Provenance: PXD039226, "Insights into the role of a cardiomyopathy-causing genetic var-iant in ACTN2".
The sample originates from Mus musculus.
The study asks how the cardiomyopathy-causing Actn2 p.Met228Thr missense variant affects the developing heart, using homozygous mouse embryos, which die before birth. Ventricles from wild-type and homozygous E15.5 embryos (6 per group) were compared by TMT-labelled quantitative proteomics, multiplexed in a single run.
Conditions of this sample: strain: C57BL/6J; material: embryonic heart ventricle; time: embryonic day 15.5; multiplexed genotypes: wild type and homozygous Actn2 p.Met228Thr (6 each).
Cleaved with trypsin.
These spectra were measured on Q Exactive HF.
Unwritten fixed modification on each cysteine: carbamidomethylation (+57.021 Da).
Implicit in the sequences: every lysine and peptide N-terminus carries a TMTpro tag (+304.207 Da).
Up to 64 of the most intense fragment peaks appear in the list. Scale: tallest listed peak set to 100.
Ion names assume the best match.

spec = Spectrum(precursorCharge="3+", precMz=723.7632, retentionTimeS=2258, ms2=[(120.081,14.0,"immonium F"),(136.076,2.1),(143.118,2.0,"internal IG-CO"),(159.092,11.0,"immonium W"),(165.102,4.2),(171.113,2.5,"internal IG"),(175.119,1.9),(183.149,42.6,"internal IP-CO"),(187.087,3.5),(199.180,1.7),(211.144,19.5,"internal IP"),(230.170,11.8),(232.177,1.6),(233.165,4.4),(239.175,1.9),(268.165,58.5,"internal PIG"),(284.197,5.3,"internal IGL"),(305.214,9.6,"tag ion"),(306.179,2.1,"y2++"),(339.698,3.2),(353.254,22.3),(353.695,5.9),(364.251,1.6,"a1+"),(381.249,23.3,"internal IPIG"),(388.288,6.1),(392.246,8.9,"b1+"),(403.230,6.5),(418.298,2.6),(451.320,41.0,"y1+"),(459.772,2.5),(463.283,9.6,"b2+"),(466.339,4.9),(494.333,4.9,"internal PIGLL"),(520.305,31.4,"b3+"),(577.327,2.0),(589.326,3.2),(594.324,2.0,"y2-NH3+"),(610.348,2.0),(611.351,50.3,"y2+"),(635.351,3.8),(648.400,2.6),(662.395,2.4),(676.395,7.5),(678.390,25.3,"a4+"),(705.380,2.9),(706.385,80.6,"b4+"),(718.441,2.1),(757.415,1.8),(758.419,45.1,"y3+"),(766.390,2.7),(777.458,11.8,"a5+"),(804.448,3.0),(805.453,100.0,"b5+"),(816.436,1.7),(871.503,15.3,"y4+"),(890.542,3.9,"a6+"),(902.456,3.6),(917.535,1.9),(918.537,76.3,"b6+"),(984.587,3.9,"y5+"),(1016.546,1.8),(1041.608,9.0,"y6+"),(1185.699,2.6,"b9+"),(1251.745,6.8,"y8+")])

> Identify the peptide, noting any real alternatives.
- SAGWVIPIGLLFCK (prob. 0.99)

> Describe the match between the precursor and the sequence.
The calculated value is m/z 723.7632, and the resulting error is 0.0 ppm.

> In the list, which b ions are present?
b1, b2, b3, b4, b5, b6 and b9.

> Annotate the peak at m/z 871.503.
m/z 871.503 represents y4+, namely the last 4 residues (LFCK), charge 1+.